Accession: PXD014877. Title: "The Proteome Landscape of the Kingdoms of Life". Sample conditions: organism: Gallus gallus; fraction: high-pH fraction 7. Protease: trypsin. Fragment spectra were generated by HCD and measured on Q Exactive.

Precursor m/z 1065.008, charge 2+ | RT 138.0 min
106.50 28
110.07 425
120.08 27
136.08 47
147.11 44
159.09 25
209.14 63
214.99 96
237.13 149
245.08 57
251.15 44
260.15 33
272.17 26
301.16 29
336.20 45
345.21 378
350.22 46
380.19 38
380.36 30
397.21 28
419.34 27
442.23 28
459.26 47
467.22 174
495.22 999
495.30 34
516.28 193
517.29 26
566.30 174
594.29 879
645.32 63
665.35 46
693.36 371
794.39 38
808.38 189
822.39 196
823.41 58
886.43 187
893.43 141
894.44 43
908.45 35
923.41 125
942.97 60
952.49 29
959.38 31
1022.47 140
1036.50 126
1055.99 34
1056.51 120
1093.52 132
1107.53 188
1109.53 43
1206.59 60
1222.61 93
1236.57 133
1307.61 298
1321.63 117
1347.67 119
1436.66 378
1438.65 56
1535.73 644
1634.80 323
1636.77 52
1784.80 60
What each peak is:
- imm. H, 110.07
- imm. Y, 136.08
- y1+, 147.11
- HV-CO internal, 209.14
- HV internal, 237.13
- b2+, 245.08
- LH internal, 251.15
- HVV internal, 336.20
- y3+, 345.21
- LHV internal, 350.22
- y4-NH3+, 442.23
- y4+, 459.26
- a4+, 467.22
- b4+, 495.22
- y5+, 516.28
- b5+, 594.29
- y6+, 645.32
- b6+, 693.36
- y7+, 808.38
- b7+, 822.39
- y16++, 886.43
- b8+, 893.43
- y8+, 923.41
- y17++, 942.97
- b9+, 1022.47
- y9+, 1036.50
- p-H2O++, 1055.99
- p-NH3++, 1056.51
- b10+, 1093.52
- y10+, 1107.53
- b11+, 1206.59
- y11+, 1236.57
- y12+, 1307.61
- b12+, 1321.63
- y13+, 1436.66
- y14+, 1535.73
- y15+, 1634.80
- b16+, 1784.80
Assignment: DELHVVEAEALDYEGNPTK [secure]
PTMs: none
Theoretical neutral mass: 2127.9960 Da
Share of listed intensity explained: 86%
Bond coverage: 16 of 18
Residues whose order the peaks leave open: D1-E2, P17-T18